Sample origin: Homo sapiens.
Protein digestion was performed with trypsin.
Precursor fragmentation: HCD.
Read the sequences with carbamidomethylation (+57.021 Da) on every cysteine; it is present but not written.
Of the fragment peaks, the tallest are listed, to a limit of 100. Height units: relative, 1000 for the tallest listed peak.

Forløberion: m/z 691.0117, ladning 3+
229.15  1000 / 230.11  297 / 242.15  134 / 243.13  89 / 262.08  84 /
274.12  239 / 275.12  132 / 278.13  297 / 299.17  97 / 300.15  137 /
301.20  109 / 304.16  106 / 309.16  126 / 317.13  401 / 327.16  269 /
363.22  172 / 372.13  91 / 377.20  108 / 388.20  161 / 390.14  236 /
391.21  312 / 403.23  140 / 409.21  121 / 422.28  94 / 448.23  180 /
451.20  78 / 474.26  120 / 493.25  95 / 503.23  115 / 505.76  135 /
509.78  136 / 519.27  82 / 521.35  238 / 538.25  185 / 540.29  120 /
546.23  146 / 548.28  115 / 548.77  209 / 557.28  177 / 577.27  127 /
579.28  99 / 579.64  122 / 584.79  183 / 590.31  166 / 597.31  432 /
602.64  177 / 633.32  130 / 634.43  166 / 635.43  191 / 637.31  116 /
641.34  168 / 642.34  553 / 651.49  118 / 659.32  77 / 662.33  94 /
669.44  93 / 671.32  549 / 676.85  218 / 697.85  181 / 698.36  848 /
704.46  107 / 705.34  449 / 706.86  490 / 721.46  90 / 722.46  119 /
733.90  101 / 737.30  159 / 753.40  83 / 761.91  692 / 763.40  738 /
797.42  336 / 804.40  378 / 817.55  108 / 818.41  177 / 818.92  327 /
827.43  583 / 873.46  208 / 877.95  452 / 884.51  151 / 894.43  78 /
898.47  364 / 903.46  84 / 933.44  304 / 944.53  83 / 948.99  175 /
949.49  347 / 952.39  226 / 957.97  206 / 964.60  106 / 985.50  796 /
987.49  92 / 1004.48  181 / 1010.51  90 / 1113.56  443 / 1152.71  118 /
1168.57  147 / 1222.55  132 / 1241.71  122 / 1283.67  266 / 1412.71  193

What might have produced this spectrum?
[+43.0058]-LCTQLEGLQSTVTGHVER (0.99)

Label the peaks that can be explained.
304.16 y_2; 403.23 y_3; 540.29 y_4; 597.31 y_5; 698.36 y_6; 797.42 y_7; 898.47 y_8; 985.50 y_9; 493.25 y_9++; 1113.56 y_10; 557.28 y_10++; 1283.67 y_12; 642.34 y_12++; 1412.71 y_13; 706.86 y_13++; 763.40 y_14++; 827.43 y_15++; 877.95 y_16++; 957.97 y_17++; 317.13 b_2; 546.23 b_4; 659.32 b_5; 548.28 y_10-H2O++; 548.77 y_10-NH3++; 697.85 y_13-H2O++; 818.92 y_15-NH3++; 230.11 internal TQ; 242.15 internal QL; 243.13 internal LE; 262.08 internal CT; 299.17 internal GLQ; 300.15 internal LEG; 372.13 internal CTQ-H2O; 390.14 internal CTQ; 503.23 internal CTQL

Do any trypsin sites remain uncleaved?
Zero.

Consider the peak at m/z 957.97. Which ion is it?
m/z 957.97 corresponds to y_17++, i.e. the last 17 residues (CTQLEGLQSTVTGHVER), charge 2+.

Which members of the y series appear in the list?
y2, y3, y4, y5, y6, y7, y8, y9, y10, y12, y13, y14, y15, y16 and y17.